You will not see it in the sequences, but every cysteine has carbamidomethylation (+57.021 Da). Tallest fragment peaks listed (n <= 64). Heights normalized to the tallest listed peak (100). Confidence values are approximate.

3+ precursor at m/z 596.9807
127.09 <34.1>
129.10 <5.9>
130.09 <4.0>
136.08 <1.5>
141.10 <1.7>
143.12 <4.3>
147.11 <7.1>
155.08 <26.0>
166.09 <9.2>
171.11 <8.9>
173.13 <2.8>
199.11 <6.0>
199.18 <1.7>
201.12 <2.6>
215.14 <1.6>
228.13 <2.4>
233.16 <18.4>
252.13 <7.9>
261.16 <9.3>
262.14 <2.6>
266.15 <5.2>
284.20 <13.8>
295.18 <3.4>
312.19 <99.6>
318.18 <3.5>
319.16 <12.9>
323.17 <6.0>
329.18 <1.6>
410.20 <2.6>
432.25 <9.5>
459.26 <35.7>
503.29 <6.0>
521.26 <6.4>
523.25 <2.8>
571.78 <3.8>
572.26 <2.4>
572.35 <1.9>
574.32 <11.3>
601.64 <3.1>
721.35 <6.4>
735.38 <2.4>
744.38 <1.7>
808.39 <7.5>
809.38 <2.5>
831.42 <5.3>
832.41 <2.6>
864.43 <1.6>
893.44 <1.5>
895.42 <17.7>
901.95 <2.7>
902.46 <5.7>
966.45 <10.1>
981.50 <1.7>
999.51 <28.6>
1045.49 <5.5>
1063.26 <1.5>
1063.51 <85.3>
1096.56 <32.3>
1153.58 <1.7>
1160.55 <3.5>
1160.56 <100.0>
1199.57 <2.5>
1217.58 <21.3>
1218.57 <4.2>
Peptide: [Formyl]-GIIFLGPPASSM[Oxidation]AALGDK [very likely, 90%]
Calculated mass: 1787.9128 Da
Explained intensity: 89%
Bond coverage: 16 of 17
Precursor neutral mass: 1787.920 Da
Marked peaks:
int. GP-CO 127.09
y1-H2O 129.10
y1-NH3 130.09
y1 147.11
int. GP 155.08
a2 171.11
b2 199.11
int. IF-CO 233.16
int. GPP 252.13
int. IF 261.16
y2 262.14
int. PPA 266.15
a3 284.20
b3 312.19
int. FLG 318.18
y3 319.16
int. GPPA 323.17
y4 432.25
b4 459.26
y5 503.29
y11-H2O^2 523.25
y12-H2O^2 571.78
y6 574.32
y7 721.35
y8-CH4SO 744.38
y8 808.39
y9-CH4SO 831.42
y9 895.42
y10-CH4SO 902.46
y10 966.45
y11-CH4SO 999.51
y11 1063.51
y12-CH4SO 1096.56
y13-CH4SO 1153.58
y12 1160.56
y13-H2O 1199.57
y13 1217.58

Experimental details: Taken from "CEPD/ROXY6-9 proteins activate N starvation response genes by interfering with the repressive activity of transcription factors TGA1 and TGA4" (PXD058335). Sample origin: Arabidopsis thaliana. Sample conditions: strain: Col-0; material: root; treatment: biotin 150 µM, 1 h; extract: streptavidin pull-down of biotinylated proteins. The digesting enzyme was trypsin. What were the spectra measured on? Q Exactive HF. Multiply charged fragments may be listed at their singly charged m/z, since the data were charge-deconvoluted.